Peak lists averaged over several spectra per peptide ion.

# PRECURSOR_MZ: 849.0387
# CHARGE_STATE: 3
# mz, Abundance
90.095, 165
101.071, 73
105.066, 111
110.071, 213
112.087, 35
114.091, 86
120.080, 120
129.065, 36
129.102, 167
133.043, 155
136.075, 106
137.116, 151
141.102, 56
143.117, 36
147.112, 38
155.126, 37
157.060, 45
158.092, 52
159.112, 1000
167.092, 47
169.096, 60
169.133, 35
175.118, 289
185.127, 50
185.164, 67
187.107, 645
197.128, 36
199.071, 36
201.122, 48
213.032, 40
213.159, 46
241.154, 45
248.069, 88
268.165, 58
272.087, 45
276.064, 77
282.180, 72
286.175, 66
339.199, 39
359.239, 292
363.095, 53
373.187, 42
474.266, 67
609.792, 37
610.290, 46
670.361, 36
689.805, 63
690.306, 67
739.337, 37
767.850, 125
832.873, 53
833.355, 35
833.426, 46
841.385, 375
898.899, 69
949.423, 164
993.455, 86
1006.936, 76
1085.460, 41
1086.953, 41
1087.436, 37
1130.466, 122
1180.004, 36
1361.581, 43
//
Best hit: SVVSC[Carbamidomethyl]DTDFGVC[Carbamidomethyl]AHC[Carbamidomethyl]YGRDLAR - very high, 99%
Modifications: carbamidomethylation on C5, carbamidomethylation on C12 and carbamidomethylation on C15
Chemical formula: C104H161N33O36S3
Share of listed intensity explained: 74%
Protein's organism: Escherichia coli
Order not shown by the fragments: S1-V2, A13-R18, L20-A21
Ions assigned:
  110.071 Imm-H
  112.087 Imm-R-NH3
  120.080 Imm-F
  133.043 Imm-C(cam)
  136.075 Imm-Y
  158.092 y1-NH3
  159.112 a2
  169.096 b2-H2O
  175.118 y1
  185.127 int. LA
  187.107 b2
  248.069 int. SC[Carbamidomethyl]
  268.165 b3-H2O
  276.064 int. C[Carbamidomethyl]D
  286.175 b3
  359.239 y3
  363.095 int. SC[Carbamidomethyl]D
  474.266 y4
  609.792 y10++
  610.290 y10++ 13C
  670.361 y6-NH3
  689.805 y11++
  690.306 y11++ 13C
  739.337 y12++
  767.850 y13++
  832.873 y14-NH3++
  833.426 y7-NH3
  841.385 y14++
  898.899 y15++
  949.423 y16++
  993.455 y8-NH3
  1006.936 y17++
  1086.953 y18++
  1130.466 y19++
  1180.004 y20++
  1361.581 y11-NH3

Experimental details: Derived from Escherichia coli. Spectra were acquired by HCD fragmentation.